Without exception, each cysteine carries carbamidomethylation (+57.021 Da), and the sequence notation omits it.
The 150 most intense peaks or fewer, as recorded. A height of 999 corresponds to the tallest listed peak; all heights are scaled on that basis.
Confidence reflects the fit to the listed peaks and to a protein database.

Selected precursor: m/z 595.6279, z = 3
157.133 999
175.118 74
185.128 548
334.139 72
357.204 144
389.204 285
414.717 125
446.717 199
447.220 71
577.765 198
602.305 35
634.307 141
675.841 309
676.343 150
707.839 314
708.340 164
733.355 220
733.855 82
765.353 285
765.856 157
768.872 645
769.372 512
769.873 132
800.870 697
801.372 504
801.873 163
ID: ALADFLFDDERAM(ox)VR
Confidence: 99%
Modified residues: oxidation on M13; Molecular formula: C78H121N21O25S; Mass error: +3.1 ppm; Intensity explained: 100%; Cleavages seen: 8 of 14; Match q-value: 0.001; Neutral mass: 1783.862 Da; Order not shown by the fragments: A1-L2, F7-D8, E10-V14
Peak assignments:
157.133  a2
175.118  y1
185.128  b2
334.139  ADF internal
357.204  y6-CH4SO^2+
389.204  y6^2+
414.717  y7-CH4SO^2+
446.717  y7^2+
447.220  LADF internal
577.765  y9^2+
602.305  y10-CH4SO^2+
634.307  y10^2+
675.841  y11-CH4SO^2+
676.343  y11-CH4SO^2+ M+1
707.839  y11^2+
708.340  y11^2+ M+1
733.355  y12-CH4SO^2+
733.855  y12-CH4SO^2+ M+1
765.353  y12^2+
765.856  y12^2+ M+1
768.872  y13-CH4SO^2+
769.372  y13-CH4SO^2+ M+1
769.873  y13-CH4SO^2+ M+2
800.870  y13^2+
801.372  y13^2+ M+1
801.873  y13^2+ M+2

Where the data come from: Conditions of this sample: organism: Homo sapiens; material: dental calculus (ancient). Peptides were produced with trypsin as the protease. Spectra from Q Exactive HF.